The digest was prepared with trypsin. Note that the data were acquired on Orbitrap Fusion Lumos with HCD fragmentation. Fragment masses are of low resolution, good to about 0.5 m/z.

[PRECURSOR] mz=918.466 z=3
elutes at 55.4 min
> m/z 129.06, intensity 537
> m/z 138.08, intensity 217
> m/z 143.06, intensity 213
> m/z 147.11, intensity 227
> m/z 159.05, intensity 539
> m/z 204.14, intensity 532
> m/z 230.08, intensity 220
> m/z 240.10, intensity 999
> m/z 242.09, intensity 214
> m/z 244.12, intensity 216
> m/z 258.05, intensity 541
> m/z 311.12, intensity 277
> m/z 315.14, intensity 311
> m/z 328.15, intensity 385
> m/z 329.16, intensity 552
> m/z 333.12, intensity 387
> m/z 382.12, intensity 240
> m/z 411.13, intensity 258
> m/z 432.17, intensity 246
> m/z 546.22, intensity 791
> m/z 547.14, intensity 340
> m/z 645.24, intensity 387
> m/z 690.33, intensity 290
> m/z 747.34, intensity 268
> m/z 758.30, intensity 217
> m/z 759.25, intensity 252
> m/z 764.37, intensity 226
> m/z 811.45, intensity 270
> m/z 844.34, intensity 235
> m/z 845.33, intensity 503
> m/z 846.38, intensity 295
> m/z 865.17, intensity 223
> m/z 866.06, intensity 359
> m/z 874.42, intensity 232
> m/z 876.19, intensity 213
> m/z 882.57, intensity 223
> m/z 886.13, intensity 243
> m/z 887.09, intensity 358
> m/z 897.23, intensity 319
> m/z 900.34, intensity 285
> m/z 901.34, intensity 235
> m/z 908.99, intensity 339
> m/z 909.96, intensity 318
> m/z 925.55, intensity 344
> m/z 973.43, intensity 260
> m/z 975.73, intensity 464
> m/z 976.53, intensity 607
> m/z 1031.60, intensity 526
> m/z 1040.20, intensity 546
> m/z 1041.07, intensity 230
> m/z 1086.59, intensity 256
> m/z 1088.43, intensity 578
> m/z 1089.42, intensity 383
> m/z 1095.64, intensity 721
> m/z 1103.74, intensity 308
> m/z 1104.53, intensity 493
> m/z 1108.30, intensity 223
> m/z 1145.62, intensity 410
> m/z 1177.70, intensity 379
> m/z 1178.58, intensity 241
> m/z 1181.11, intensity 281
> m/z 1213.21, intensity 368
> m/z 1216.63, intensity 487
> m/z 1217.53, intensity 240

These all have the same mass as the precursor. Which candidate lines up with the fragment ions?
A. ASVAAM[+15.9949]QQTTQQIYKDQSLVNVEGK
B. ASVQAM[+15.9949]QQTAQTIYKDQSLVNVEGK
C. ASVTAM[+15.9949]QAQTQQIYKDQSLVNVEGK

A, i.e. ASVAAM[+15.9949]QQTTQQIYKDQSLVNVEGK. Counting the matched b and y ions gives 23 for A, 17 for B and 18 for C.

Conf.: almost certain, 99%
Assigned peaks:
y1 +K: 147.11
y2 +G: 204.14
y3 +E: 333.12
y4 +V: 432.17
y5 +N: 546.22
y6 +V: 645.24
y7 +L: 758.30
y8 +S: 845.33
y9 +Q: 973.43
y10 +D: 1088.43
y11 +K: 1216.63
y12^2 +Y: 690.33
y13^2 +I: 747.34
y16^2 +TQQ: 925.55
y17^2 +T: 975.73
y18^2 +Q: 1040.20
y20^2 +M[+15.9949]Q: 1177.70
y21^2 +A: 1213.21
b2 +AS: 159.05
b3 +V: 258.05
b4 +A: 329.16
y1-H2O: 129.06
b3-H2O: 240.10
b4-H2O: 311.12
b5-H2O: 382.12
a3: 230.08
y23^3 or y15-H2O^2: 866.06
b20^2 or y19^2: 1104.53
y8 M+1: 846.38
y10 M+1: 1089.42
y11 M+1: 1217.53